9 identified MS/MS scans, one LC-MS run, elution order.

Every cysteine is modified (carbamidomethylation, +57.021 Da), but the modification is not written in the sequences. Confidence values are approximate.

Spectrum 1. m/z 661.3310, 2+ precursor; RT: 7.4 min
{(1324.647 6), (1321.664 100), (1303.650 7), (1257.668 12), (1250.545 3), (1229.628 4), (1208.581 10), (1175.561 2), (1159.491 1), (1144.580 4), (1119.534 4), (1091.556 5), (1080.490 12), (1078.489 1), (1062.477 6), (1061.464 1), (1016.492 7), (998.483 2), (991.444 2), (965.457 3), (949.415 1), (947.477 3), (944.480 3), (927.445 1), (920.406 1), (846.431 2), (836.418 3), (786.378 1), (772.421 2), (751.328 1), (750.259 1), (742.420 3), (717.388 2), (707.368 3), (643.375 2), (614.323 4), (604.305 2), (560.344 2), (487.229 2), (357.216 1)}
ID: LKDEEM[+15.9949]SAAAIK
Reliability: strong
Also possible: none close
Assignments:
{(1324.647 6) (n/a), (1321.664 100) (p), (1303.650 7) (n/a), (1257.668 12) (n/a), (1250.545 3) (n/a), (1229.628 4) (n/a), (1208.581 10) (y11), (1175.561 2) (b11), (1159.491 1) (n/a), (1144.580 4) (y11-CH4SO), (1119.534 4) (n/a), (1091.556 5) (n/a), (1080.490 12) (y10), (1078.489 1) (n/a), (1062.477 6) (b10), (1061.464 1) (n/a), (1016.492 7) (y10-CH4SO), (998.483 2) (b10-CH4SO), (991.444 2) (b9), (965.457 3) (y9), (949.415 1) (n/a), (947.477 3) (n/a), (944.480 3) (n/a), (927.445 1) (b9-CH4SO), (920.406 1) (b8), (846.431 2) (n/a), (836.418 3) (y8), (786.378 1) (n/a), (772.421 2) (y8-CH4SO), (751.328 1) (n/a), (750.259 1) (n/a), (742.420 3) (n/a), (717.388 2) (n/a), (707.368 3) (y7), (643.375 2) (y7-CH4SO), (614.323 4) (n/a), (604.305 2) (n/a), (560.344 2) (y6), (487.229 2) (n/a), (357.216 1) (b3)}

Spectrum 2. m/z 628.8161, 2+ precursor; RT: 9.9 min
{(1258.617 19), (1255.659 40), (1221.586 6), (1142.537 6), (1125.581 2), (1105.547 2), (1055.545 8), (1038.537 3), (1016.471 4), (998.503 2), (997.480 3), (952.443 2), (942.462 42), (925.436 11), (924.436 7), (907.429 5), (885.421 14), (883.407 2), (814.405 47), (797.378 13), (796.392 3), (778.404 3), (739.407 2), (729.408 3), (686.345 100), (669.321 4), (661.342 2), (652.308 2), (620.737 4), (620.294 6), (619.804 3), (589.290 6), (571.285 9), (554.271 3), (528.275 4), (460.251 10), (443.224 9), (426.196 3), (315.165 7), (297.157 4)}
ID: NSLQQPEGIDR
Reliability: very strong
Also possible: none close
Assignments:
{(1258.617 19) (n/a), (1255.659 40) (n/a), (1221.586 6) (n/a), (1142.537 6) (n/a), (1125.581 2) (n/a), (1105.547 2) (n/a), (1055.545 8) (y9), (1038.537 3) (n/a), (1016.471 4) (n/a), (998.503 2) (n/a), (997.480 3) (n/a), (952.443 2) (n/a), (942.462 42) (y8), (925.436 11) (y8-NH3), (924.436 7) (n/a), (907.429 5) (n/a), (885.421 14) (n/a), (883.407 2) (n/a), (814.405 47) (y7), (797.378 13) (b7), (796.392 3) (y7-H2O), (778.404 3) (n/a), (739.407 2) (n/a), (729.408 3) (n/a), (686.345 100) (y6), (669.321 4) (y6-NH3), (661.342 2) (n/a), (652.308 2) (n/a), (620.737 4) (n/a), (620.294 6) (n/a), (619.804 3) (p-H2O^2+), (589.290 6) (y5), (571.285 9) (b5), (554.271 3) (n/a), (528.275 4) (y9^2+), (460.251 10) (y4), (443.224 9) (b4), (426.196 3) (b4-NH3), (315.165 7) (b3), (297.157 4) (b3-H2O)}

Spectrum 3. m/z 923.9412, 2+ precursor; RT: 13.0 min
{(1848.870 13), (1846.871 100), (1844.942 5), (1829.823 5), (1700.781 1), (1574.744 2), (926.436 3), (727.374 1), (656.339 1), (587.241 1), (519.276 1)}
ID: SGGAAQDYWALAHKEDK
Reliability: strong
Also possible: none close
Assignments:
{(1848.870 13) (n/a), (1846.871 100) (p), (1844.942 5) (n/a), (1829.823 5) (n/a), (1700.781 1) (b16), (1574.744 2) (y13), (926.436 3) (n/a), (727.374 1) (y6), (656.339 1) (y5), (587.241 1) (b7), (519.276 1) (y4)}

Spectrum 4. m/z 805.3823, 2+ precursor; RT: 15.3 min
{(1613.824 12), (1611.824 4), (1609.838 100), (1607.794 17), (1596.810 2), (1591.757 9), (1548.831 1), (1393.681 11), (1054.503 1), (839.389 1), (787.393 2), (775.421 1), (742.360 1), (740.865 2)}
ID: ESPELSKDEDYLGK
Reliability: strong
Also possible: none close
Assignments:
{(1613.824 12) (n/a), (1611.824 4) (n/a), (1609.838 100) (n/a), (1607.794 17) (n/a), (1596.810 2) (n/a), (1591.757 9) (n/a), (1548.831 1) (n/a), (1393.681 11) (y12), (1054.503 1) (y9), (839.389 1) (y7), (787.393 2) (n/a), (775.421 1) (n/a), (742.360 1) (n/a), (740.865 2) (y13^2+)}

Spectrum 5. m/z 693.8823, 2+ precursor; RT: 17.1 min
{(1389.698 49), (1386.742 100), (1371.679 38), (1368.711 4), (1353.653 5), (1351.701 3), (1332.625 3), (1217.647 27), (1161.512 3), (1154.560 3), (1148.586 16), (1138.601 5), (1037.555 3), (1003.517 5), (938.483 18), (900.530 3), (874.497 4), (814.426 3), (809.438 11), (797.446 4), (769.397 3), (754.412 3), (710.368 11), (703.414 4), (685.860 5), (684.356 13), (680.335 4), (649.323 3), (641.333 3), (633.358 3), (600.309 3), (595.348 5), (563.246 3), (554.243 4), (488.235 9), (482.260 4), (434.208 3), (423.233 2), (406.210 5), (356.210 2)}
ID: YNALKIPVPEDK
Reliability: strong
Also possible: none close
Assignments:
{(1389.698 49) (n/a), (1386.742 100) (n/a), (1371.679 38) (n/a), (1368.711 4) (n/a), (1353.653 5) (n/a), (1351.701 3) (n/a), (1332.625 3) (n/a), (1217.647 27) (n/a), (1161.512 3) (n/a), (1154.560 3) (n/a), (1148.586 16) (n/a), (1138.601 5) (n/a), (1037.555 3) (n/a), (1003.517 5) (n/a), (938.483 18) (n/a), (900.530 3) (n/a), (874.497 4) (n/a), (814.426 3) (n/a), (809.438 11) (n/a), (797.446 4) (y7), (769.397 3) (n/a), (754.412 3) (n/a), (710.368 11) (n/a), (703.414 4) (b6), (685.860 5) (n/a), (684.356 13) (y6), (680.335 4) (n/a), (649.323 3) (n/a), (641.333 3) (n/a), (633.358 3) (n/a), (600.309 3) (n/a), (595.348 5) (n/a), (563.246 3) (n/a), (554.243 4) (n/a), (488.235 9) (y4), (482.260 4) (n/a), (434.208 3) (n/a), (423.233 2) (n/a), (406.210 5) (n/a), (356.210 2) (n/a)}

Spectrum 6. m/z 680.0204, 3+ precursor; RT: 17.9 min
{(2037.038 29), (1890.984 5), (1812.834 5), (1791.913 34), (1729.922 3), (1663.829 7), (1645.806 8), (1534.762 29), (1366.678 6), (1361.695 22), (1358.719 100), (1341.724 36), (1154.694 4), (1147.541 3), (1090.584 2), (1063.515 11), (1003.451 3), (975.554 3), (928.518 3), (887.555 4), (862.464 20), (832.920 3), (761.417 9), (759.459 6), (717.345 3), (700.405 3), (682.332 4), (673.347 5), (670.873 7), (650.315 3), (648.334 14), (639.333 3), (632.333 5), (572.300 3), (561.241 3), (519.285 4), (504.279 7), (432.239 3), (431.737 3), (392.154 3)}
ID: FVKEPAFEDITLESERK
Reliability: very strong
Also possible: none close
Assignments:
{(2037.038 29) (n/a), (1890.984 5) (y16), (1812.834 5) (n/a), (1791.913 34) (y15), (1729.922 3) (n/a), (1663.829 7) (y14), (1645.806 8) (y14-H2O), (1534.762 29) (y13), (1366.678 6) (y11), (1361.695 22) (n/a), (1358.719 100) (n/a), (1341.724 36) (n/a), (1154.694 4) (n/a), (1147.541 3) (n/a), (1090.584 2) (y9), (1063.515 11) (b9), (1003.451 3) (n/a), (975.554 3) (y8), (928.518 3) (n/a), (887.555 4) (n/a), (862.464 20) (y7), (832.920 3) (n/a), (761.417 9) (y6), (759.459 6) (n/a), (717.345 3) (n/a), (700.405 3) (n/a), (682.332 4) (n/a), (673.347 5) (n/a), (670.873 7) (n/a), (650.315 3) (n/a), (648.334 14) (y5), (639.333 3) (b11^2+), (632.333 5) (n/a), (572.300 3) (n/a), (561.241 3) (n/a), (519.285 4) (y4), (504.279 7) (b4), (432.239 3) (n/a), (431.737 3) (y7^2+), (392.154 3) (n/a)}

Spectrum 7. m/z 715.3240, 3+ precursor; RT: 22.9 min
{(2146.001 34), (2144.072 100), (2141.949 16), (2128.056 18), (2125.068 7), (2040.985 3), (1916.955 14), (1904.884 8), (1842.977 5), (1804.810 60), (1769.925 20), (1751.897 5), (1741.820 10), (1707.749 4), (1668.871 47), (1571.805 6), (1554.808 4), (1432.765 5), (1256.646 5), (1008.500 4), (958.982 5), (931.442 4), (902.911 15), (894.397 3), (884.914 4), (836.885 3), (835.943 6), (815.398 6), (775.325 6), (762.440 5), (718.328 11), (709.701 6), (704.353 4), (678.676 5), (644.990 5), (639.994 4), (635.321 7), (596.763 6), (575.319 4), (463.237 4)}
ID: [-17.0265]-QEVPSWLENM[+15.9949]AFEHHYK
Reliability: strong
Also possible: none close
Assignments:
{(2146.001 34) (n/a), (2144.072 100) (n/a), (2141.949 16) (n/a), (2128.056 18) (n/a), (2125.068 7) (n/a), (2040.985 3) (n/a), (1916.955 14) (n/a), (1904.884 8) (n/a), (1842.977 5) (n/a), (1804.810 60) (y14), (1769.925 20) (n/a), (1751.897 5) (n/a), (1741.820 10) (n/a), (1707.749 4) (y13), (1668.871 47) (n/a), (1571.805 6) (n/a), (1554.808 4) (n/a), (1432.765 5) (n/a), (1256.646 5) (n/a), (1008.500 4) (n/a), (958.982 5) (n/a), (931.442 4) (y7), (902.911 15) (y14^2+), (894.397 3) (y14-NH3^2+), (884.914 4) (n/a), (836.885 3) (n/a), (835.943 6) (n/a), (815.398 6) (n/a), (775.325 6) (n/a), (762.440 5) (n/a), (718.328 11) (n/a), (709.701 6) (n/a), (704.353 4) (n/a), (678.676 5) (n/a), (644.990 5) (n/a), (639.994 4) (n/a), (635.321 7) (n/a), (596.763 6) (y9^2+), (575.319 4) (n/a), (463.237 4) (n/a)}

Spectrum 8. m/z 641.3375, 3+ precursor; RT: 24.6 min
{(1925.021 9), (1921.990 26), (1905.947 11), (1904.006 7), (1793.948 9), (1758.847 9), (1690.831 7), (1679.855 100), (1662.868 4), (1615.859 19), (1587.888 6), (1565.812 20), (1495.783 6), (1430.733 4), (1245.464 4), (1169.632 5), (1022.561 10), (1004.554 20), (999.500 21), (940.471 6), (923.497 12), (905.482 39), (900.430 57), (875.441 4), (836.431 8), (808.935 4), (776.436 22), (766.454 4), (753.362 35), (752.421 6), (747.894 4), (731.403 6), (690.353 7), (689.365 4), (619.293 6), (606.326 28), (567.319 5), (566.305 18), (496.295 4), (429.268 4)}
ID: ELNARPLEVFM[+15.9949]CSVLK
Reliability: strong
Also possible: none close
Assignments:
{(1925.021 9) (n/a), (1921.990 26) (p), (1905.947 11) (n/a), (1904.006 7) (n/a), (1793.948 9) (n/a), (1758.847 9) (b15-NH3), (1690.831 7) (n/a), (1679.855 100) (y14), (1662.868 4) (n/a), (1615.859 19) (y14-CH4SO), (1587.888 6) (n/a), (1565.812 20) (y13), (1495.783 6) (n/a), (1430.733 4) (n/a), (1245.464 4) (n/a), (1169.632 5) (b10), (1022.561 10) (b9), (1004.554 20) (b9-H2O), (999.500 21) (y8), (940.471 6) (n/a), (923.497 12) (b8), (905.482 39) (b8-H2O), (900.430 57) (y7), (875.441 4) (n/a), (836.431 8) (y7-CH4SO), (808.935 4) (n/a), (776.436 22) (b7-H2O), (766.454 4) (n/a), (753.362 35) (y6), (752.421 6) (n/a), (747.894 4) (y12^2+), (731.403 6) (n/a), (690.353 7) (n/a), (689.365 4) (y6-CH4SO), (619.293 6) (n/a), (606.326 28) (y5), (567.319 5) (n/a), (566.305 18) (b5-H2O), (496.295 4) (n/a), (429.268 4) (y4-NH3)}

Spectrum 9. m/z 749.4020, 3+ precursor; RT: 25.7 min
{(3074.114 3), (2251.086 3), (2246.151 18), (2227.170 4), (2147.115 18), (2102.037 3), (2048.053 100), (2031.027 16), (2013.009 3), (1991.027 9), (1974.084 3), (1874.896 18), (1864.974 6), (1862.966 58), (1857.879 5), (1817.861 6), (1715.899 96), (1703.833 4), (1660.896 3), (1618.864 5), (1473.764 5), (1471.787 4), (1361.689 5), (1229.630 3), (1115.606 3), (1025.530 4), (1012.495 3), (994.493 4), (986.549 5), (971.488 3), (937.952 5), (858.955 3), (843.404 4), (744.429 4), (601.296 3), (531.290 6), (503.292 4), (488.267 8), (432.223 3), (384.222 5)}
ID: VVGQFPFQDIELEKQPFPK
Reliability: very strong
Also possible: none close
Assignments:
{(3074.114 3) (n/a), (2251.086 3) (n/a), (2246.151 18) (n/a), (2227.170 4) (n/a), (2147.115 18) (y18), (2102.037 3) (n/a), (2048.053 100) (y17), (2031.027 16) (y17-NH3), (2013.009 3) (n/a), (1991.027 9) (y16), (1974.084 3) (n/a), (1874.896 18) (n/a), (1864.974 6) (n/a), (1862.966 58) (y15), (1857.879 5) (n/a), (1817.861 6) (n/a), (1715.899 96) (y14), (1703.833 4) (n/a), (1660.896 3) (n/a), (1618.864 5) (y13), (1473.764 5) (n/a), (1471.787 4) (y12), (1361.689 5) (n/a), (1229.630 3) (n/a), (1115.606 3) (y9), (1025.530 4) (n/a), (1012.495 3) (n/a), (994.493 4) (n/a), (986.549 5) (y8), (971.488 3) (n/a), (937.952 5) (n/a), (858.955 3) (n/a), (843.404 4) (n/a), (744.429 4) (y6), (601.296 3) (internal PFQDI), (531.290 6) (b5), (503.292 4) (n/a), (488.267 8) (n/a), (432.223 3) (internal VGQF), (384.222 5) (b4)}

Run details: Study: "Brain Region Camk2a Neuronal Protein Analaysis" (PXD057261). The origin of the sample is Mus musculus. Experimental condition: extract: BONCAT-labelled protein enrichment (DBCO beads). The peptides result from digestion with trypsin. Instrument used: timsTOF Pro.